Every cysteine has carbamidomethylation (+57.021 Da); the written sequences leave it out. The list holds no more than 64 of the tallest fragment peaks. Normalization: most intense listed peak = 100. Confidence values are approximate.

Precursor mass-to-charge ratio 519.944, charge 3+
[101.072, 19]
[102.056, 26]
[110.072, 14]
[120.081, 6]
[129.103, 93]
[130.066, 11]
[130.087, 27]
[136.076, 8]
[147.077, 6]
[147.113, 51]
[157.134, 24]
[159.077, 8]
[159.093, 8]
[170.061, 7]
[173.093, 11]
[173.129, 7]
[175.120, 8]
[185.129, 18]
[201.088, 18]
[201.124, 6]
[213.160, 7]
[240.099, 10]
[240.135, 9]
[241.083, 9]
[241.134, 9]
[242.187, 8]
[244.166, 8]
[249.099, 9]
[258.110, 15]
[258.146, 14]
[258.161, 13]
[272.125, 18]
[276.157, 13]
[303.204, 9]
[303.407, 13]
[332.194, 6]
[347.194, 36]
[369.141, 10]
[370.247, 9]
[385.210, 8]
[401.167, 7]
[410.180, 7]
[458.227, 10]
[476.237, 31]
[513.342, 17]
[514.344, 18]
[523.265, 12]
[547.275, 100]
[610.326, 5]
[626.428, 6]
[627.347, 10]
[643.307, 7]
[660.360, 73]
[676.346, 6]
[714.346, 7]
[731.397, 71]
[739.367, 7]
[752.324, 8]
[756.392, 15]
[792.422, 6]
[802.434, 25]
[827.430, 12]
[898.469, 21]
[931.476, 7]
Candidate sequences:
* LKQEQEAALAEAEK: confident
Formula: C66H112N18O25
Calculated mass: 1556.8046 Da
Matched intensity: 74%
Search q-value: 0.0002
Source protein: LP03547p (Srlp, Q9VG69)
Location: 331-344
Organism: Drosophila melanogaster
Precursor neutral mass: 1556.810 Da
Order not shown by the fragments: L1-K2, E4-Q5
Fragment assignments:
y1: 147.113
y2: 276.157
y3: 347.194
y4: 476.237
y5: 547.275
y6: 660.360
y7: 731.397
y8: 802.434
y9: 931.476
b2: 242.187
b3: 370.247
b5: 627.347
b6: 756.392
b7: 827.430
b8: 898.469
y1-H2O: 129.103
y1-NH3: 130.087
y2-H2O: 258.146
y4-H2O: 458.227
b5-NH3: 610.326
b6-NH3: 739.367
int(AL-CO): 157.134
int(EA-CO): 173.093
int(AL): 185.129
int(EA): 201.088
int(QE-H2O): 240.099
int(QE): 258.110
int(EAA): 272.125
int(EAAL): 385.210
int(AEAE): 401.167
Q immonium: 101.072
E immonium: 102.056

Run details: Species: Drosophila melanogaster. The study maps mitochondrial protein methylation in Drosophila larvae using stable isotope labelling of amino acids in flies (methyl-SILAF) on holidic food. These runs appear to test whether folate species contribute methyl groups to proteins: larvae were fed heavy-labelled serine and total lysates were compared with a background run. Proteolysis: trypsin. Fragmented by HCD.